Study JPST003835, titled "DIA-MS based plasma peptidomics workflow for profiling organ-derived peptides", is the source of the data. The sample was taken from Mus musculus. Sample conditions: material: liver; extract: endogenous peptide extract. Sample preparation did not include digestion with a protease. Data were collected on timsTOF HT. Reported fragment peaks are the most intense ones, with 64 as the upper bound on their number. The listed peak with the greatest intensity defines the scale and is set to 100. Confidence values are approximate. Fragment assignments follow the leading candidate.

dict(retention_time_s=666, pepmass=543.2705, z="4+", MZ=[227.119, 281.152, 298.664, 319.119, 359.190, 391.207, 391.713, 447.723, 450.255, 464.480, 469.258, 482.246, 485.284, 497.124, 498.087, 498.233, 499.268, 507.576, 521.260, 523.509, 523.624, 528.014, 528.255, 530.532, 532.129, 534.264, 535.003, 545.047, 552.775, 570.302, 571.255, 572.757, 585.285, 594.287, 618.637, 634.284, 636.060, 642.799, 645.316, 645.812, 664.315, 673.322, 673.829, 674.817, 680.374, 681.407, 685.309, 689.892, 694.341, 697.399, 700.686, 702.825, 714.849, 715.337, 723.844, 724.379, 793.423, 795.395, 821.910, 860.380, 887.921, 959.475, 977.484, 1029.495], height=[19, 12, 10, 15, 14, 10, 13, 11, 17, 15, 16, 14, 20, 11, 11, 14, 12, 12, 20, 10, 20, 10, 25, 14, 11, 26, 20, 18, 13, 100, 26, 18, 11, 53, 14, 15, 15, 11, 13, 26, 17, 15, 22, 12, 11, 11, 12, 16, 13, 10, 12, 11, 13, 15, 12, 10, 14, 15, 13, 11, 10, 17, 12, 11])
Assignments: 570.302 [b6] | 594.287 [y10++] | 534.264 [y15+++] | 673.829 [y12++ isotope] | 664.315 [y12-H2O++] | 715.337 [y13-NH3++] | 673.322 [y12++] | 795.395 [y6] | 714.849 [y13-H2O++] | 281.152 [y2] | 723.844 [y13++] | 1029.495 [y8] | 585.285 [y10-H2O++] | 680.374 [y5] | 724.379 [b8]
Top candidate: APRSTGPGTGTGTAYDRKDYV
Conf.: high
Mods: none
Molecular formula: C92H144N28O33
Precursor error: +3.6 ppm
Cleavages seen: 8 of 20
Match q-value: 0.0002
Species: Mus musculus
Measured neutral mass: 2169.053 Da
Order not shown by the fragments: A1-G6, P7-G8, G10-T11, G12-T13, A14-Y15, R17-D19, Y20-V21